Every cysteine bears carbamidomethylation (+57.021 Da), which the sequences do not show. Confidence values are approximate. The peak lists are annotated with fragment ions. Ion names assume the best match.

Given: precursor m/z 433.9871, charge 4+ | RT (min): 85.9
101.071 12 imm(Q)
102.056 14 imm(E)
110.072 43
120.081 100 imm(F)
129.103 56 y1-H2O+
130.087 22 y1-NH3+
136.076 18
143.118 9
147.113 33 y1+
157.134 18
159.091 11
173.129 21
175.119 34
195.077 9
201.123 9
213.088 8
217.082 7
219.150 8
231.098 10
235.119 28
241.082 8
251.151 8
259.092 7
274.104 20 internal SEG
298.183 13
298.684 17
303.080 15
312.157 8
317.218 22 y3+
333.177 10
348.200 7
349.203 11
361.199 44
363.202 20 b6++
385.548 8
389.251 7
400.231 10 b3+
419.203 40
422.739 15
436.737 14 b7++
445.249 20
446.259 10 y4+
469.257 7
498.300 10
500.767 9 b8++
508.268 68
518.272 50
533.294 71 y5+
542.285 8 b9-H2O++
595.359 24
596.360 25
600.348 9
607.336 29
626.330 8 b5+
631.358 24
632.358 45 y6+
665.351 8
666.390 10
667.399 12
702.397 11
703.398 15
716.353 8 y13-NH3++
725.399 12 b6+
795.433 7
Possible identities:
#1 RKDPEVFQTVSEGLK [secure]
PTMs: none
Formula: C76H125N21O25
Mass error: +2.2 ppm
Intensity explained: 39%
Bond coverage: 10 of 14
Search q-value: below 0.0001
Residues whose order the peaks leave open: R1-D3, P4-E5, G13-L14
Apparently also in the isolation window: RFDVLAPHLTK (3+, m/z 432.92): b3+ 419.203, b4+ 518.272, y5+ 595.359, b5+ 631.358, y6+ 666.390, b6+ 702.397

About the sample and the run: Sampled organism(s): Homo sapiens. The sample: material: brain tissue; clinical group: idiopathic Parkinson's disease. The proteins underwent trypsin digestion. Instrument: Q Exactive HF, HCD.